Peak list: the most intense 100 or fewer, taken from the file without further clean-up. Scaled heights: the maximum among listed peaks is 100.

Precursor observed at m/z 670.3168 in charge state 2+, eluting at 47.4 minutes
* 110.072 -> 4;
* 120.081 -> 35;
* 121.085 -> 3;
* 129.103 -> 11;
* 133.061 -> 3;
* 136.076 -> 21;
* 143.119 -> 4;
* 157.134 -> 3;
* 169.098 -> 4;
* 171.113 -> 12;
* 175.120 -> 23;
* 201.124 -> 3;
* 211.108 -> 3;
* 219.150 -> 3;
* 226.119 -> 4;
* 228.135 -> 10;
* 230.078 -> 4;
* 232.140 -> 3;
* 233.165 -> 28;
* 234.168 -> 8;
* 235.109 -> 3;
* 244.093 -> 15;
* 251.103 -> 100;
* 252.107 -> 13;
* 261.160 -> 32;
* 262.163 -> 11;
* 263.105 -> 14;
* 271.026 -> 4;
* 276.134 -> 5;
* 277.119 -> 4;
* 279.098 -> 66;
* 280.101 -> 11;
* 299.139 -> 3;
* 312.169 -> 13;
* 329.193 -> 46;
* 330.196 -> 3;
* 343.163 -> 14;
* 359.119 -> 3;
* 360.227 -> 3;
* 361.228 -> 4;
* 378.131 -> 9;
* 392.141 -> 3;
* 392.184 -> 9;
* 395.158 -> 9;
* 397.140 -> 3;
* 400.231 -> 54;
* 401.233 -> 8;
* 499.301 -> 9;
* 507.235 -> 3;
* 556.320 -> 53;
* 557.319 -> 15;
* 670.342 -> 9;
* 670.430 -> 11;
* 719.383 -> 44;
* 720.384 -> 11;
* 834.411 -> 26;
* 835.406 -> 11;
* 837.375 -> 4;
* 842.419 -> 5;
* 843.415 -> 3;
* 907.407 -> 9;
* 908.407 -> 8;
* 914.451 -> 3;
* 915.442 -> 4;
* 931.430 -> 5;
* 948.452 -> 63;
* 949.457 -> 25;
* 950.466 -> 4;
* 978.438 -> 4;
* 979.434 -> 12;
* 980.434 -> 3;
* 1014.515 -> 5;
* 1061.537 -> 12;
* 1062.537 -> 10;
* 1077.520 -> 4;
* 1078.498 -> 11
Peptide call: DYINDYGVAPGR (confident, 99%)
PTMs: none | Precursor mass error: -1.0 ppm | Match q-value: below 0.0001 | Protein: Sarcosine oxidase, alpha subunit family (Pden_0515, A1AZD3) | Location: 309-320 | Protein's organism: Paracoccus denitrificans | Precursor neutral mass: 1338.619 Da | Residues whose order the peaks leave open: D1-Y2
Explained peaks:
- a2, 251.10
- b2, 279.10
- y9, 948.45
- y4, 400.23
- y6, 556.32
- y3, 329.19
- y7, 719.38
- y8, 834.41
- y9+i, 949.46
- y1, 175.12
- immonium Y, 136.08
- y6+i, 557.32
- int(IND), 343.16
- y3-NH3, 312.17
- a2+i, 252.11
- int(VA), 171.11
- y10, 1061.54
- b2+i, 280.10
- y7+i, 720.38
- int(IN), 228.14
- y10+i, 1062.54
- y5, 499.30
- b3, 392.18
- y4+i, 401.23
- y9-NH3, 931.43
- int(VA-CO), 143.12
- int(AP), 169.10
- y9+2i, 950.47
- int(APG), 226.12
- int(ND), 230.08
- y3+i, 330.20
- y2, 232.14

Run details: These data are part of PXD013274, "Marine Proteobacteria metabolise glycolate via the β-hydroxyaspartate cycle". Source species: Paracoccus denitrificans PD1222. Recorded for this sample: strain: PD1222; material: cells; time: mid-exponential phase; extract: SDS lysate, tryptic peptides (SP3). Digestion protease: trypsin. Mass spectrometer: Q Exactive.